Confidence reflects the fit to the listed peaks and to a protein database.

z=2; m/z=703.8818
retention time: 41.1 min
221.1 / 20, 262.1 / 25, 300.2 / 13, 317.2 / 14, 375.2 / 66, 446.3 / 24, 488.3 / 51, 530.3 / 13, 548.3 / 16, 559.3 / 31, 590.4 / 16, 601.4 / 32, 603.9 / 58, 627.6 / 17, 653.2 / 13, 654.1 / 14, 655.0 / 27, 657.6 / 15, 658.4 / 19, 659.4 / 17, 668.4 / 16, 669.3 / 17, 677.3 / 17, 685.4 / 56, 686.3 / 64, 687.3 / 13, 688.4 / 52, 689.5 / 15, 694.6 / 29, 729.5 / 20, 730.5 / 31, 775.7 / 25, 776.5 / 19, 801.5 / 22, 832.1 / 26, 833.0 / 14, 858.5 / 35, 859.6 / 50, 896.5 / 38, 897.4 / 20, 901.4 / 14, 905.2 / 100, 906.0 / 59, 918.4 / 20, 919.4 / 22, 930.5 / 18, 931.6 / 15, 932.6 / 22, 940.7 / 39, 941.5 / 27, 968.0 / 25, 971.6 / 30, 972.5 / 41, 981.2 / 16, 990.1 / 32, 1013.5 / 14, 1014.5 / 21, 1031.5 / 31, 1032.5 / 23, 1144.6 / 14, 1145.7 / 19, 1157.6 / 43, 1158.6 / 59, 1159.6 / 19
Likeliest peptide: TFGELEQ(+0.98)LLLSR
Estimated confidence: 85%
Also possible: TFGELEQLLLSR as its M+1 isotope (15%)
The extra dalton could be deamidation or an isotope peak.
Mods: deamidation on Q7
Precursor error: +2.7 ppm
Share of listed intensity explained: 29%
Protein match: ESX-3 secretion system protein EccC3 (eccC3, P9WNA9)
Protein's organism: Mycobacterium tuberculosis
Measured neutral mass: 1405.749 Da
Order not fixed by the main ion series: T1-F2, G3-E4, S11-R12
Ion assignments, assuming the first:
221.1 → a2
262.1 → y2
375.2 → y3
488.3 → y4
530.3 → b5-H2O
548.3 → b5
601.4 → y5
677.3 → b6
730.5 → y6
859.6 → y7
901.4 → b8-H2O
919.4 → b8
972.5 → y8
1014.5 → b9-H2O
1145.7 → b10
1158.6 → y10
1159.6 → y10 isotope

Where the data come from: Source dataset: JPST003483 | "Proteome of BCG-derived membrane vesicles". The sample material stems from Mycobacterium tuberculosis variant bovis BCG. enzyme=trypsin. The mass spectrometer was LTQ Orbitrap Velos Pro. Expect fragment mass errors of up to 0.5 m/z.